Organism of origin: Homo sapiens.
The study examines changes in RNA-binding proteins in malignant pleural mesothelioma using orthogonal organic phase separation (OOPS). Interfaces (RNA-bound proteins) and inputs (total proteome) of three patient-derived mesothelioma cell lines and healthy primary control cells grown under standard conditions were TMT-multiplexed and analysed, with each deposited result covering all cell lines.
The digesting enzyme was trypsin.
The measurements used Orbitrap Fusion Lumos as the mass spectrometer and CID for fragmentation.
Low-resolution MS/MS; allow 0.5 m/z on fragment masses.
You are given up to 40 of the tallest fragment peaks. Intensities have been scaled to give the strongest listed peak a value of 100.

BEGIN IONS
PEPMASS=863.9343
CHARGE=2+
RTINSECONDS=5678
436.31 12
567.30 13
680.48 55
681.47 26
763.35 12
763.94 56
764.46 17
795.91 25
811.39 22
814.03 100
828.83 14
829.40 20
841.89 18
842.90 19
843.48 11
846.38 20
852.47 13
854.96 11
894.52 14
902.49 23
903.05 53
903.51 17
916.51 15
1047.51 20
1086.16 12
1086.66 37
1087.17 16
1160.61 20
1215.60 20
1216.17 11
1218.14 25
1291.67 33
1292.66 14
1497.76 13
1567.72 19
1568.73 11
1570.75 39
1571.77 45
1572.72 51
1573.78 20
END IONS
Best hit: (+304.21)-MMLMSTATAFYR, fairly confident
Elemental formula: C70[13C]7H124N16[15N]2O20S3; Monoisotopic mass: 1725.8577 Da; Mass error: -2.1 ppm; Matched intensity: 26%; Backbone bonds with an ion: 5 of 11; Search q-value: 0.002; Protein: Microsomal glutathione S-transferase 1 (MGST1, P10620); Location: 27-38; Measured neutral mass: 1725.854 Da; Residues whose order the peaks leave open: T6-R12
Assigned peaks:
b1 436.31
b2 567.30
b3 680.48
b3 isotope 681.47
b4 or y7-H2O 811.39
y7 829.40
p-H2O^2+ 854.96
y8 916.51
y9 1047.51
y10 1160.61
y11 1291.67
y11 isotope 1292.66